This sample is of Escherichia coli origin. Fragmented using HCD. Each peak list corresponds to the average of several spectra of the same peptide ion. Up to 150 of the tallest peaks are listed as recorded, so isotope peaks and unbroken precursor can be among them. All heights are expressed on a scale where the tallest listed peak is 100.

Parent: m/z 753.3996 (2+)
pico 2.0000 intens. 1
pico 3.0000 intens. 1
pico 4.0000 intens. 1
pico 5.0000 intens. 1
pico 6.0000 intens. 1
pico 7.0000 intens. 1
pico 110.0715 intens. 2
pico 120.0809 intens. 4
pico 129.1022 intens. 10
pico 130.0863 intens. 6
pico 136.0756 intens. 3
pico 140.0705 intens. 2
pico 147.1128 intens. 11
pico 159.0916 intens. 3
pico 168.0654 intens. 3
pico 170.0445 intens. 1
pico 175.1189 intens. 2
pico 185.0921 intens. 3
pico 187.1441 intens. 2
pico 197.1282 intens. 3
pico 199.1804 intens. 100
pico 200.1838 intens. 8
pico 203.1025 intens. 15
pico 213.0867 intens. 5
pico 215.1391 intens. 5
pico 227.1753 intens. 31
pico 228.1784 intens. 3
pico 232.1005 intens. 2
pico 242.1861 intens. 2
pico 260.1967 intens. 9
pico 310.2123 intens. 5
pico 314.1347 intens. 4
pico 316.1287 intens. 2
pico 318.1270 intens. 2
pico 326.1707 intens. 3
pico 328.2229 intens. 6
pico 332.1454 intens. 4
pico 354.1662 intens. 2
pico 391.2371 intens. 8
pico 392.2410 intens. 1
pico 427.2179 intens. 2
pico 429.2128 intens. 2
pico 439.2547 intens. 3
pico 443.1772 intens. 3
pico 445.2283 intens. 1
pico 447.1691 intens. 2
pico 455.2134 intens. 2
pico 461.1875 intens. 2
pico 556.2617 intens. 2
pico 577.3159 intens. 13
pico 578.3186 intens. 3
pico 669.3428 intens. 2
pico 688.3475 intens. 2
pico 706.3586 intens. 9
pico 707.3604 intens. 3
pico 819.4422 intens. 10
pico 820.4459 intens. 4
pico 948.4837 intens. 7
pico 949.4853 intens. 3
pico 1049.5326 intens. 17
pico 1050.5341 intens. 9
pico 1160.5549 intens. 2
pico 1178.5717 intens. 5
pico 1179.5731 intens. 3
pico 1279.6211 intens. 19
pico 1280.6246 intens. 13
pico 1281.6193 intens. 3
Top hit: LITETEIEWMLK [0.99]
PTMs: none | Chemical formula: C69H112N14O21S | Calculated monoisotopic mass: 1504.7847 Da | Share of listed intensity explained: 87% | Protein: Gamma-glutamylputrescine synthetase PuuA (puuA, P78061) | Location: 459-470 | Taxon: Escherichia coli | Stretches of unproven order: none
Peak assignments: 199.1804 (a2) | 227.1753 (b2) | 1279.6211 (y10) | 1049.5326 (y8) | 577.3159 (y4) | 1280.6246 (y10 isotope) | 147.1128 (y1) | 819.4422 (y6) | 129.1022 (y1-H2O) | 260.1967 (y2) | 706.3586 (y5) | 1050.5341 (y8 isotope) | 200.1838 (a2 isotope) | 391.2371 (y3) | 948.4837 (y7) | 328.2229 (b3) | 130.0863 (y1-NH3) | 1178.5717 (y9) | 215.1391 (internal IT) | 310.2123 (b3-H2O) | 820.4459 (y6 isotope) | 314.1347 (internal TET-H2O) | 332.1454 (internal TET) | 578.3186 (y4 isotope) | 707.3604 (y5 isotope) | 228.1784 (b2 isotope) | 1179.5731 (y9 isotope) | 949.4853 (y7 isotope) | 159.0916 (immonium W) | 439.2547 (b4-H2O) | 197.1282 (internal IT-H2O) | 1281.6193 (y10 2nd isotope) | 429.2128 (internal IEW) | 447.1691 (internal EWM) | 688.3475 (y5-H2O) | 318.1270 (internal WM) | 187.1441 (internal IT-CO) | 242.1861 (y2-H2O) | 1160.5549 (y9-H2O) | 316.1287 (internal EW) | 461.1875 (internal TETE) | 669.3428 (b6-H2O) | 392.2410 (y3 isotope) | 445.2283 (internal ITET)